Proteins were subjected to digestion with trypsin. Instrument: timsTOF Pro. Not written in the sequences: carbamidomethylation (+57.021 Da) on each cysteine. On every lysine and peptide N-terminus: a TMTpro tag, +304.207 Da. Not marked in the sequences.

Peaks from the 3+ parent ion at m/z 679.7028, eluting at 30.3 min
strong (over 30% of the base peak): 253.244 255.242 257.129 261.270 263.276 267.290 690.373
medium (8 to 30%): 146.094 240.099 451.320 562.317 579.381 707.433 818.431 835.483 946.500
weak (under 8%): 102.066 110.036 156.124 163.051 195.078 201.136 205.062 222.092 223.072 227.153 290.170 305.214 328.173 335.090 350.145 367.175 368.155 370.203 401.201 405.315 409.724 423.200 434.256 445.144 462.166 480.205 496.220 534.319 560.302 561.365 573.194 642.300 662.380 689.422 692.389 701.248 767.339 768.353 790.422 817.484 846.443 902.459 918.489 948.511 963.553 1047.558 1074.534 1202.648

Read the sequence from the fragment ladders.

The precursor is at m/z 679.7028, its charge is 3+, and its neutral mass is 2036.087 Da.

y-ion ladder, read starting at the C-terminus, from H2O plus a proton (19.018):
y1 451.320: +432.302 = K(+304.21)
y2 579.381: +128.061 = Q
y3 707.433: +128.052 = Q
y4 835.483: +128.050 = Q
y5 963.553: +128.070 = Q
From the final y ion to the whole peptide (MH+): 1073.54 = a gap, not read here

b series (read from the N-terminus; start 1.007, a proton):
b1 434.256: +433.249 = E with the terminal +304.21
b2 562.317: +128.061 = Q
b3 690.373: +128.056 = Q
b4 818.431: +128.058 = Q
b5 946.500: +128.069 = Q

From b 946.500, y 963.553 and the neutral mass: 128.05 = Q

Matched to EQQQQQQQQQK, 2036.090 Da calc.

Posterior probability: 99%
Ion assignments:
690.373 b3
818.431 b4
562.317 b2
579.381 y2
451.320 y1
946.500 b5
835.483 y4
707.433 y3
534.319 a2
434.256 b1
662.380 a3
305.214 cleaved tag
1074.534 b6
817.484 y4-H2O
963.553 y5
1202.648 y7-NH3
918.489 a5
689.422 y3-H2O
561.365 y2-H2O